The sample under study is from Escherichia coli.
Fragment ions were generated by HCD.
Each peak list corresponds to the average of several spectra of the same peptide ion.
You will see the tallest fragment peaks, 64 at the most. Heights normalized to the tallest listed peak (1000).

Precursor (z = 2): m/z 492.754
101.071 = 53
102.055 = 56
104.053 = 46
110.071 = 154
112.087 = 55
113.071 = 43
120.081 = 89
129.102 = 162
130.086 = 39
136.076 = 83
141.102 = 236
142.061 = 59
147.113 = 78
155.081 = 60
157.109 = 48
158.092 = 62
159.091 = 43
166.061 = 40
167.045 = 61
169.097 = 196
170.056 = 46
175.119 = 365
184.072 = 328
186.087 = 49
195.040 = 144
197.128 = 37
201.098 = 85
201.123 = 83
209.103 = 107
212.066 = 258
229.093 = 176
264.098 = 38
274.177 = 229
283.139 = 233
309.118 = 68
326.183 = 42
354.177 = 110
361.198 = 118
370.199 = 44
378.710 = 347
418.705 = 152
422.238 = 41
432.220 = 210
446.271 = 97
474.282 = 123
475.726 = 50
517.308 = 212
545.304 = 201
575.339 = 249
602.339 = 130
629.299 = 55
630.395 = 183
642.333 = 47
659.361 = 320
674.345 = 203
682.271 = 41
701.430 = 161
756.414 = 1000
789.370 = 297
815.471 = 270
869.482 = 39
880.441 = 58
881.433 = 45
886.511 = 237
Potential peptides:
* NNPGQIWR, 0.99
Monoisotopic mass: 983.4937 Da
From protein: L-carnitine CoA-transferase (caiB, P31572)
Position in protein: 362-369
Residues whose order the peaks leave open: none
Matched peaks:
101.071 = 53 <Imm-Q>
102.055 = 56 <none>
104.053 = 46 <none>
110.071 = 154 <none>
112.087 = 55 <Imm-R-17>
113.071 = 43 <none>
120.081 = 89 <none>
129.102 = 162 <none>
130.086 = 39 <none>
136.076 = 83 <none>
141.102 = 236 <none>
142.061 = 59 <none>
147.113 = 78 <none>
155.081 = 60 <none>
157.109 = 48 <y(1)-18>
158.092 = 62 <y(1)-17>
159.091 = 43 <Imm-W>
166.061 = 40 <none>
167.045 = 61 <none>
169.097 = 196 <none>
170.056 = 46 <none>
175.119 = 365 <y(1)>
184.072 = 328 <none>
186.087 = 49 <none>
195.040 = 144 <none>
197.128 = 37 <none>
201.098 = 85 <a(2)>
201.123 = 83 <none>
209.103 = 107 <none>
212.066 = 258 <b(2)-17>
229.093 = 176 <b(2)>
264.098 = 38 <none>
274.177 = 229 <none>
283.139 = 233 <internal-PGQ>
309.118 = 68 <b(3)-17>
326.183 = 42 <none>
354.177 = 110 <none>
361.198 = 118 <y(2)>
370.199 = 44 <y(6)-17^2>
378.710 = 347 <y(6)^2>
418.705 = 152 <none>
422.238 = 41 <none>
432.220 = 210 <none>
446.271 = 97 <none>
474.282 = 123 <y(3)>
475.726 = 50 <none>
517.308 = 212 <none>
545.304 = 201 <none>
575.339 = 249 <none>
602.339 = 130 <y(4)>
629.299 = 55 <none>
630.395 = 183 <none>
642.333 = 47 <y(5)-17>
659.361 = 320 <y(5)>
674.345 = 203 <none>
682.271 = 41 <none>
701.430 = 161 <none>
756.414 = 1000 <y(6)>
789.370 = 297 <none>
815.471 = 270 <none>
869.482 = 39 <none>
880.441 = 58 <none>
881.433 = 45 <none>
886.511 = 237 <none>